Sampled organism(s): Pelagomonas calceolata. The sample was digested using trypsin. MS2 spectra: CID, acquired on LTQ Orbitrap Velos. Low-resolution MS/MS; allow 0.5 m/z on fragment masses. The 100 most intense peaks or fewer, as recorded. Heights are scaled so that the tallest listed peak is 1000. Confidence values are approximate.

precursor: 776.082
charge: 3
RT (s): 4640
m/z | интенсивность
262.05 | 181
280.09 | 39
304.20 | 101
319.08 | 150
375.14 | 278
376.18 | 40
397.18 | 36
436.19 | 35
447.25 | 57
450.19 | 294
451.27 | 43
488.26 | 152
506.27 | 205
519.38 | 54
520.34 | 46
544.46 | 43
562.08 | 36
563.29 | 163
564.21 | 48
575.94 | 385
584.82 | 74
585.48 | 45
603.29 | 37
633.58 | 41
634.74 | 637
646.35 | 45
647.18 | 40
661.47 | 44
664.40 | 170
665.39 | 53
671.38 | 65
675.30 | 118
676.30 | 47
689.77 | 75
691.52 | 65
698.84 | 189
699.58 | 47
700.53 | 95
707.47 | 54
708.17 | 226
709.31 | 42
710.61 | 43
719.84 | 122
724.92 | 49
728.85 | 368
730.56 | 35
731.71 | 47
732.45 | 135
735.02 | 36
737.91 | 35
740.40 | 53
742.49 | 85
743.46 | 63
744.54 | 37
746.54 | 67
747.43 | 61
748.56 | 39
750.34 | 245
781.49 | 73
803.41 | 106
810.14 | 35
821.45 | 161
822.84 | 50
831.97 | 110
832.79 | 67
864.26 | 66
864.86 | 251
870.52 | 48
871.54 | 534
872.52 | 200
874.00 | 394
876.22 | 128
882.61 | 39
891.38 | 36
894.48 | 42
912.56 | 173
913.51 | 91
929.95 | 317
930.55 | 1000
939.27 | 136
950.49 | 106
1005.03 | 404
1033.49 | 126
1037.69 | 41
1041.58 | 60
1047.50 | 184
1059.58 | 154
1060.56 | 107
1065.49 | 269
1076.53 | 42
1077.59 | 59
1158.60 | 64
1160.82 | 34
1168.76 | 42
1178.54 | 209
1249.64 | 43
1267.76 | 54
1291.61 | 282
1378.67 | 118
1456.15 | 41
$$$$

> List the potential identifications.
  [TMT6plex]-AALDAAEPSLVFFTTLMGSR	confident

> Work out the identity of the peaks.
- y2, 262.05
- y3, 319.08
- y4, 450.19
- y4 13C, 451.27
- y5, 563.29
- y5 13C, 564.21
- b10-H2O(2+), 575.94
- b10(2+), 584.82
- b11(2+), 634.74
- y6-H2O, 646.35
- y6, 664.40
- y6 13C, 665.39
- b5, 671.38
- b12-H2O(2+), 698.84
- b12(2+), 708.17
- y13(2+), 728.85
- b6, 742.49
- b13(2+), 781.49
- b14(2+), 831.97
- b7, 871.54
- b7 13C, 872.52
- b15(2+), 882.61
- y8-H2O, 894.48
- y8, 912.56
- y8 13C, 913.51
- b16-H2O(2+), 929.95
- b16(2+), 939.27
- b8-H2O, 950.49
- b17(2+), 1005.03
- b18(2+), 1033.49
- y9-H2O, 1041.58
- y9, 1059.58
- y9 13C, 1060.56
- y10, 1158.60
- b10, 1168.76
- b11, 1267.76

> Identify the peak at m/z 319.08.
The ion at m/z 319.08 is y3, corresponding to the last 3 residues (GSR), charge 1+.

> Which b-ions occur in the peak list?
b5, b6, b7, b10, b11, b12, b13, b14, b15, b16, b17 and b18.

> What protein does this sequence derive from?
NmrA-like domain-containing protein (PCAL00307_LOCUS11095, A0A7S3ZVY2), residues 64 to 83.

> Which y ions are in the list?
y2, y3, y4, y5, y6, y8, y9, y10 and y13.